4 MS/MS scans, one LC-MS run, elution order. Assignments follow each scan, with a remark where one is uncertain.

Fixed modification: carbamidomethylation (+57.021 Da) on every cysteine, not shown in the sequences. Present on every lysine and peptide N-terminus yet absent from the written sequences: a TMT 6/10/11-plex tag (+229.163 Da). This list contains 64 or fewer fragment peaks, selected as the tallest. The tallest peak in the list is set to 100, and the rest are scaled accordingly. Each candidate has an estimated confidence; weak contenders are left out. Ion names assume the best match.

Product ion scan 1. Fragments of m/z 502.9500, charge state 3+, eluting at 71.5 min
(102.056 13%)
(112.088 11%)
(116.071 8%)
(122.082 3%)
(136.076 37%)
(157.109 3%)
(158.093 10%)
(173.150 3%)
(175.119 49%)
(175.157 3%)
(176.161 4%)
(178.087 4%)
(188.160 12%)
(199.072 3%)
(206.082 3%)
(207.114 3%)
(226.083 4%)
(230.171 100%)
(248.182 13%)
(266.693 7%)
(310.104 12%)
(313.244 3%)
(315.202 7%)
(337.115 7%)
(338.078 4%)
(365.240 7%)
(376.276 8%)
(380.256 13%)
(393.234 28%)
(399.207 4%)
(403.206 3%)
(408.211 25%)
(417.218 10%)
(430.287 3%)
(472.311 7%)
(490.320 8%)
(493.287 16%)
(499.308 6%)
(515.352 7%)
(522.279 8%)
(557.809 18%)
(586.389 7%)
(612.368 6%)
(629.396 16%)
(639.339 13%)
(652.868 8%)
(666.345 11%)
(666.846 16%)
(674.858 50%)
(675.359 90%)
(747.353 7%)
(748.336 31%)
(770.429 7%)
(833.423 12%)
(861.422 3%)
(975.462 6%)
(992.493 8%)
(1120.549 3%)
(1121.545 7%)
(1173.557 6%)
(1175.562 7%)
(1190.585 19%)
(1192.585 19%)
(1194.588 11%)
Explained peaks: 175.119: y1+ | 266.693: y2++ | 380.256: y4++ | 493.287: y6++ | 557.809: y7++ | 393.234: b1+ | 522.279: b2+ | 748.336: b4+ | 861.422: b5+ | 975.462: b6+ | 157.109: y1-H2O+ | 158.093: y1-NH3+ | 515.352: y2-NH3+ | 629.396: y3-NH3+ | 315.202: y3-NH3++ | 365.240: a1+ | 833.423: a5+ | 102.056: immonium E | 112.088: immonium R-NH3 | 136.076: immonium Y | 230.171: cleaved tag
Candidate peptides:
* YED[Dehydrated]EINKR (low, 60%)
* YEDE[Dehydrated]INKR (very low, 25%)
Observed mass: 1505.828 Da

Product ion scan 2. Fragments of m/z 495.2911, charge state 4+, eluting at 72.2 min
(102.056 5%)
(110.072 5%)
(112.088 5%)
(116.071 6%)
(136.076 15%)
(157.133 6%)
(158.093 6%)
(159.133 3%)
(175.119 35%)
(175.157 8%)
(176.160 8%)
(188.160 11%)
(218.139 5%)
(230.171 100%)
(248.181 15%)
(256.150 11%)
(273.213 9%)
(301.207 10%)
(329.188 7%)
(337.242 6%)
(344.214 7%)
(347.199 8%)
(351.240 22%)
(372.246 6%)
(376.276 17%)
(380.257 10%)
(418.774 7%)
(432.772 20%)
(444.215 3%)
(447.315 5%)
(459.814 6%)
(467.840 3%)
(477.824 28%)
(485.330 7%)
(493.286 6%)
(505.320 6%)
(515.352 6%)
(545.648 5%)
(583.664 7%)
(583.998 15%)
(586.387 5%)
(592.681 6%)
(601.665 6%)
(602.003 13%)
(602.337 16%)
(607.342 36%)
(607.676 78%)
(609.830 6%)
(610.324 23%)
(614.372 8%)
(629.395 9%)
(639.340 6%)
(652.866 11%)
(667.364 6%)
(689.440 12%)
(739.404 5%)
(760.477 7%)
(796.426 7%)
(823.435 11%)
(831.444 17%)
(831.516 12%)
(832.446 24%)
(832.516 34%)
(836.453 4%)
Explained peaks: 175.119: y1+ | 380.257: y4++ | 493.286: y6++ | 639.340: y8++ | 545.648: y9+++ | 344.214: b1+ | 351.240: b2++ | 432.772: b3++ | 610.324: b6++ | 158.093: y1-NH3+ | 515.352: y2-NH3+ | 629.395: y3-NH3+ | 102.056: immonium E | 112.088: immonium R-NH3 | 136.076: immonium Y | 230.171: cleaved tag
Candidate peptides:
* NKYED[Dehydrated]EINKR (low, 60%)
* NKYEDE[Dehydrated]INKR (very low, 25%)
Observed mass: 1977.135 Da

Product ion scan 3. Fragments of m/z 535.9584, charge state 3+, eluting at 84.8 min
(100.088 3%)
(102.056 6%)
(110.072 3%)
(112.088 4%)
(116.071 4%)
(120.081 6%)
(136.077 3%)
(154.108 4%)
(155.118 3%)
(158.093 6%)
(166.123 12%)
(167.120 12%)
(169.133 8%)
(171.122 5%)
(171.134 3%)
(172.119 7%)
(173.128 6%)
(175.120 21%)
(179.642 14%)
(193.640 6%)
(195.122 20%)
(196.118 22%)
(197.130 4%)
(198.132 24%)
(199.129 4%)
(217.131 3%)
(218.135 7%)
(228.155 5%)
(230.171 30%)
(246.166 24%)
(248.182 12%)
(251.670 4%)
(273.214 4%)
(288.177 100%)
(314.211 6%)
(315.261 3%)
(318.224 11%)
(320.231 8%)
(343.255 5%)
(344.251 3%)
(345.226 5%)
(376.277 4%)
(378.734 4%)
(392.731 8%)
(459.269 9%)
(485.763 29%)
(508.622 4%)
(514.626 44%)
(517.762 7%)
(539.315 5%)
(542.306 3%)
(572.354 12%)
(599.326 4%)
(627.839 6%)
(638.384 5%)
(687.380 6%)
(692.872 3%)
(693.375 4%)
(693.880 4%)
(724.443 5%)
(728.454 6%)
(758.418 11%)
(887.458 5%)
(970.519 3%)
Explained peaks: 175.120: y1+ | 345.226: y3+ | 459.269: y4+ | 572.354: y5+ | 687.380: y6+ | 758.418: y7+ | 887.458: y8+ | 193.640: b1++ | 517.762: b7++ | 158.093: y1-NH3+ | 970.519: b7-CH4SO+ | 514.626: precursor-CH4SO+++ | 102.056: immonium E | 112.088: immonium R-NH3 | 230.171: cleaved tag
Candidate peptides:
* RM[Oxidation]SVEADINGLR (fairly high, 90%)
Observed mass: 1604.853 Da; Peptide ends: one end was not made by the enzyme; Order not fixed by the main ion series: M2-V4, G10-L11

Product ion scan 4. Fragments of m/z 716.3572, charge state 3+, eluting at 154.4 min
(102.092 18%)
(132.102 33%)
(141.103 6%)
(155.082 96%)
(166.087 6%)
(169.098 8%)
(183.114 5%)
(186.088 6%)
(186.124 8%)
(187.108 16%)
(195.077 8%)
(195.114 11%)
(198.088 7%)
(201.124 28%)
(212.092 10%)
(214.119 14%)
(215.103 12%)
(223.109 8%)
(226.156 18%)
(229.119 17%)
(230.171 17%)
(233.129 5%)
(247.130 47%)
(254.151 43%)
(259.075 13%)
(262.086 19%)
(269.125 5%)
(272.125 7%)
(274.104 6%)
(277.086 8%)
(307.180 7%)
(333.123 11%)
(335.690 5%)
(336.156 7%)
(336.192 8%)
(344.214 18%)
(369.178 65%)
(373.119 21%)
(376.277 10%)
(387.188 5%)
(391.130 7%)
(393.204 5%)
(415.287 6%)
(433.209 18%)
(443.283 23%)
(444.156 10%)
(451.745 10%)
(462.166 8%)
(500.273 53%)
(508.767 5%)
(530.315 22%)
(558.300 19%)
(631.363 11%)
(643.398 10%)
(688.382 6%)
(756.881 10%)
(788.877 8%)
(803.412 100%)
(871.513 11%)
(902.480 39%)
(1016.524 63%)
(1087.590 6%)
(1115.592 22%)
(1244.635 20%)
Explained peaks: 132.102: y1+ | 247.130: y2+ | 500.273: y5+ | 344.214: b1+ | 443.283: b2+ | 530.315: b3+ | 631.363: b4+ | 688.382: b5+ | 803.412: b6+ | 902.480: b7+ | 1016.524: b8+ | 1115.592: b9+ | 1244.635: b10+ | 229.119: y2-H2O+ | 415.287: a2+ | 141.103: internal AP-CO | 155.082: internal PG | 169.098: internal AP | 186.088: internal NA | 186.124: internal VN-CO | 187.108: internal VS | 214.119: internal VN | 215.103: internal DV | 254.151: internal PGV | 259.075: internal EM[Oxidation]-H2O | 262.086: internal M[Oxidation]N | 272.125: internal GDV | 274.104: internal TGD | 277.086: internal EM[Oxidation] | 333.123: internal M[Oxidation]NA | 369.178: internal PGVD | 373.119: internal EM[Oxidation]N-H2O | 391.130: internal EM[Oxidation]N | 462.166: internal EM[Oxidation]NA | 230.171: cleaved tag
Candidate peptides:
* NVSTGDVNVEM[Oxidation]NAAPGVDL (high, 99%)
Observed mass: 2146.050 Da; Peptide ends: one end was not made by the enzyme; Order not fixed by the main ion series: M11-A14, P15-V17

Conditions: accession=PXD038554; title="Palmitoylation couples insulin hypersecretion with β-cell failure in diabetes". The sample analysed here came from Mus musculus. The sample: material: pancreatic islets; extract: acyl-RAC palmitoylated protein enrichment. enzyme=trypsin. Data acquired on Q Exactive HF.